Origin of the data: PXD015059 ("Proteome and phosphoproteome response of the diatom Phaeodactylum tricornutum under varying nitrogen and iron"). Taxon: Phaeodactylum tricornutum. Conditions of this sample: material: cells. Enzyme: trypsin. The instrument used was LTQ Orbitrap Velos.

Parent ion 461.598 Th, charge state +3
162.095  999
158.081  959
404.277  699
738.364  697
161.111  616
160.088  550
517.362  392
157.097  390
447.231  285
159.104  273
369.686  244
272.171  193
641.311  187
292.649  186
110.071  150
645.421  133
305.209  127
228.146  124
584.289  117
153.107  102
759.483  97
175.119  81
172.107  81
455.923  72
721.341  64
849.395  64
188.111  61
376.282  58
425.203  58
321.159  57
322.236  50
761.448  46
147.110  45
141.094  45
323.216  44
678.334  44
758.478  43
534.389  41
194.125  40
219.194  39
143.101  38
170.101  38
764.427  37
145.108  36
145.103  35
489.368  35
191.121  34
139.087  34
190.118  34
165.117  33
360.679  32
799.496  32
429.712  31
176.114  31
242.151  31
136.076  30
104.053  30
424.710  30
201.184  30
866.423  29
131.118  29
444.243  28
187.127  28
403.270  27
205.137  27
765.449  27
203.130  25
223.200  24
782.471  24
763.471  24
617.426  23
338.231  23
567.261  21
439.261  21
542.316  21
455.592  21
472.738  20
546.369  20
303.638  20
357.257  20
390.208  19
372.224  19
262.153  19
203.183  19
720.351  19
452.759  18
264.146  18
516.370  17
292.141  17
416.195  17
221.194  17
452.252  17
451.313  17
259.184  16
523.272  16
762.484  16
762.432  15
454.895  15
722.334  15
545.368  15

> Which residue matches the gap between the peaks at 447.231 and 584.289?
Spacing 137.058 -> histidine (H), residue mass 137.059.

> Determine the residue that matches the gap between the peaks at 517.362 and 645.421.
The peaks are 128.059 apart, matching glutamine (Q) with residue mass 128.059.

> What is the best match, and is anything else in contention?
{"(+304.21)-VLQPGHGQSR": "99%"}

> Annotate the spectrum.
H immonium 110.071, y_1 175.119, y_2 262.153, int(PGH) 292.141, y_5^2 292.649, y_6^2 321.159, y_7-18^2 360.679, y_7^2 369.686, a_1 376.282, y_3 390.208, b_1 404.277, y_8-18^2 424.710, y_8-17^2 425.203, y_4 447.231, precursor-18^3 455.592, precursor-17^3 455.923, a_2 489.368, b_2 517.362, y_5-17 567.261, y_5 584.289, a_3 617.426, y_6 641.311, b_3 645.421, y_7-18 720.351, y_7-17 721.341, y_7 738.364, b_5-17 782.471, b_5 799.496, y_8-17 849.395, y_8 866.423